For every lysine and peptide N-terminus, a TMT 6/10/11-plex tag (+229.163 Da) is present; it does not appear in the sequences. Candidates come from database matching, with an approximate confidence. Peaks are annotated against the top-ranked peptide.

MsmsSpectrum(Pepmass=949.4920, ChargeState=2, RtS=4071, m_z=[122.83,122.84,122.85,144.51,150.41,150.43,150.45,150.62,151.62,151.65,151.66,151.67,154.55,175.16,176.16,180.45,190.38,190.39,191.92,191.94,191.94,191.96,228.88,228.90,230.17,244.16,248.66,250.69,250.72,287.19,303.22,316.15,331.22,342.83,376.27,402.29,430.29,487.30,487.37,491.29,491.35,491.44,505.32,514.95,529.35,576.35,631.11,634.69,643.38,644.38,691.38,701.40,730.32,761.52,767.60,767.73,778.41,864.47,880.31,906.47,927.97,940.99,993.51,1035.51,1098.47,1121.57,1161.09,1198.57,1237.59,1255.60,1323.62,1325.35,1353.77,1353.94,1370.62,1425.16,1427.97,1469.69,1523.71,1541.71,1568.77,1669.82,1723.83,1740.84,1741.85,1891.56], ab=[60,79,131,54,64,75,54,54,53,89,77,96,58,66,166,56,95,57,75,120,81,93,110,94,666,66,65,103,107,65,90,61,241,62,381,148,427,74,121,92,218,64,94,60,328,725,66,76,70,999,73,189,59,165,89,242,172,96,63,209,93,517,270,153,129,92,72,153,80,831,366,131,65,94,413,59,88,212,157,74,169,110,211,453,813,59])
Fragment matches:
376.27	y(1)
505.32	y(2)
576.35	y(3)
691.38	y(4)
778.41	y(5)
906.47	y(6)
1035.51	y(7)
1198.57	y(8)
1255.60	y(9)
331.22	b(1)
430.29	b(2)
529.35	b(3)
1237.59	y(9)-H2O
303.22	a(1)
402.29	a(2)
940.99	precursor-NH3^2
230.17	whole tag
Best candidate: TVVNGYEQSDAEK
Estimated probability: 0.90
Alternative assignments: none
Modified residues: only the fixed ones; Theoretical neutral mass: 1896.9835 Da; Precursor error: -7.4 ppm; Matched intensity: 36%; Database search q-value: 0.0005; Precursor neutral mass: 1896.969 Da; Residues the ladder does not order: none

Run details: Organism(s): Lacticaseibacillus rhamnosus. The sample: strain: BS-Pro-8 (KCTC 15876BP); material: bacterial vesicles (extracellular vesicles and cell-derived vesicles, pooled); method: TMT 6-plex, nano-LC C18, Orbitrap Exploris 480; tmt channels: extracellular vesicles and cell-derived vesicles. Protease: trypsin. Fragmentation by HCD.